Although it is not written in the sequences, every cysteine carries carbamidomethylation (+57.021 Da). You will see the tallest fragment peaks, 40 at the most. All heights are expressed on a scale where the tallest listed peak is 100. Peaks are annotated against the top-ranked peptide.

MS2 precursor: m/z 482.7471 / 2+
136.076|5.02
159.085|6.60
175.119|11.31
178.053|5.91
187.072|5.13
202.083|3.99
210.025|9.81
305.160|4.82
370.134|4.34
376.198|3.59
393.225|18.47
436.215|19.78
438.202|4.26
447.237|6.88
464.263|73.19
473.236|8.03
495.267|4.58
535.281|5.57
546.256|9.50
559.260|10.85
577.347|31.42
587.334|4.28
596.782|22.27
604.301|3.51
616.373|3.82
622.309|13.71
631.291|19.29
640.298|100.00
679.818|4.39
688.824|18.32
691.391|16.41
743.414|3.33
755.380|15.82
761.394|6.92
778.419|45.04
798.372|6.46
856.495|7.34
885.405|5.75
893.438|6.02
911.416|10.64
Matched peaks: [(175.119, "y1 +R"), (393.225, "y3 +AF"), (577.347, "y5 +AI"), (691.391, "y7 +GG"), (778.419, "y8 +S"), (187.072, "b2 +AD"), (305.160, "y2-NH3"), (376.198, "y3-NH3"), (761.394, "y8-NH3"), (370.134, "b5-H2O"), (202.083, "int(SGG)")]
Proposed peptides:
1. ADSGGAIAFR | 0.98
Elemental formula: C41H65N13O14
Theoretical neutral mass: 963.4774 Da
Error: +2.3 ppm
Bonds covered: 5 of 9
Observed mass: 963.480 Da

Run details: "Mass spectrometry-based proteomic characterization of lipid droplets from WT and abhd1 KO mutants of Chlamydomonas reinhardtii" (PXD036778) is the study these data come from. The sample comes from Chlamydomonas reinhardtii. Sample details: material: isolated lipid droplets; treatment: nitrogen starvation; genotype: abhd1-1 knockout. Proteins were cut into peptides with trypsin. Mass spectrometer used: Q Exactive HF.